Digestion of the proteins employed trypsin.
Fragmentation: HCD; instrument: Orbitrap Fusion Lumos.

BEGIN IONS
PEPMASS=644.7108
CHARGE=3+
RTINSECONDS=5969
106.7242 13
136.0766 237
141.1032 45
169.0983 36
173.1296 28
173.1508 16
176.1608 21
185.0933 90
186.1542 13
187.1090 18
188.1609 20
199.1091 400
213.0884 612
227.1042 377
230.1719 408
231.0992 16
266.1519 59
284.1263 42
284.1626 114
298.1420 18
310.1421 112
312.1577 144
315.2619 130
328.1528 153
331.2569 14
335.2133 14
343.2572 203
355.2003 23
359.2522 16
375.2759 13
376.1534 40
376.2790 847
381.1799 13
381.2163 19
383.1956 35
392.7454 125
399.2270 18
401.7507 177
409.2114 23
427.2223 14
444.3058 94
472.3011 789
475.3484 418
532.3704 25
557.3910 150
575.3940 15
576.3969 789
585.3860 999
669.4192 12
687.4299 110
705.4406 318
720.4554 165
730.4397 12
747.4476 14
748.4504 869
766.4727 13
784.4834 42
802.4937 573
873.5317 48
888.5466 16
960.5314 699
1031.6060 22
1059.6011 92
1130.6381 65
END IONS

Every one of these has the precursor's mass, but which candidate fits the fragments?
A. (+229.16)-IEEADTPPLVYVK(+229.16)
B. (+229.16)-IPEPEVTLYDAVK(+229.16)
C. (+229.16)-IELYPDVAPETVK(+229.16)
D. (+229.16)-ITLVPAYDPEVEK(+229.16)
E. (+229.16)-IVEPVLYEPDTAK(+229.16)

C, which is (+229.16)-IELYPDVAPETVK(+229.16).

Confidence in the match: 99%
Assignments:
376.2790 y1
475.3484 y2
576.3969 y3
705.4406 y4
802.4937 y5
401.7507 y5^2
873.5317 y6
343.2572 b1
472.3011 b2
585.3860 b3
748.4504 b4
960.5314 b6
1059.6011 b7
1130.6381 b8
359.2522 y1-17
687.4299 y4-18
784.4834 y5-18
392.7454 y5-18^2
730.4397 b4-18
315.2619 a1
444.3058 a2
557.3910 a3
720.4554 a4
1031.6060 a7
141.1032 int AP-28
169.0983 int AP
185.0933 int PD-28
199.1091 int PE-28
213.0884 int PD
227.1042 int PE
231.0992 int ET
298.1420 int APE
310.1421 int PET-18
312.1577 int PDV
328.1528 int PET
376.1534 int YPD
383.1956 int PDVA
427.2223 int PETV
136.0766 imm. Y
230.1719 cleaved tag